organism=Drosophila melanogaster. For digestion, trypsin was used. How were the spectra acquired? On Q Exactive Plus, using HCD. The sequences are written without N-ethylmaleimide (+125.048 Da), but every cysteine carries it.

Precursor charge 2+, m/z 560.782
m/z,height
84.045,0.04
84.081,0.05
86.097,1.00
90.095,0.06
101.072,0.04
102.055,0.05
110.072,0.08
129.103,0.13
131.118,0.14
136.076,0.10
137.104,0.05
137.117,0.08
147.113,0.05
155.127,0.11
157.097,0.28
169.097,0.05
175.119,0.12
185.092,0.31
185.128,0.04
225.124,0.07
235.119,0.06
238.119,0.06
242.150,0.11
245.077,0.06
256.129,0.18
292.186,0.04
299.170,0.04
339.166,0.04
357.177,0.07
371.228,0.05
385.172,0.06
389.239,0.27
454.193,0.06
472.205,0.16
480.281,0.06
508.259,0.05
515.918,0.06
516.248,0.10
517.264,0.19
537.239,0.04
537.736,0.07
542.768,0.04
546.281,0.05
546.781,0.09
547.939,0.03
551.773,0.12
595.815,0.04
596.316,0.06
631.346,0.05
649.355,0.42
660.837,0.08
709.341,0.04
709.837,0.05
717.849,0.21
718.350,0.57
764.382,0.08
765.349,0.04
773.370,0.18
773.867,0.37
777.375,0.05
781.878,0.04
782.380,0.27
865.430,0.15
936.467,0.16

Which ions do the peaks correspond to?
110.07 -> imm(H), 136.08 -> imm(Y), 137.12 -> y1-H2O, 155.13 -> y1, 157.10 -> a2, 185.09 -> b2, 238.12 -> b3-H2O, 256.13 -> b3, 292.19 -> y2, 339.17 -> b4-H2O, 357.18 -> b4, 371.23 -> y3-H2O, 385.17 -> int. PATD, 389.24 -> y3, 454.19 -> b5-H2O, 472.21 -> b5, 508.26 -> y9-H2O^2+, 517.26 -> y9^2+, 551.77 -> parent-H2O^2+, 649.36 -> y5, 764.38 -> y6, 865.43 -> y7, 936.47 -> y8

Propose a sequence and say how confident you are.
SPATDPYPHK[Label:13C(6)15N(2)] (very high)

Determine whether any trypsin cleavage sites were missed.
Zero.

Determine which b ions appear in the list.
b2, b3, b4 and b5.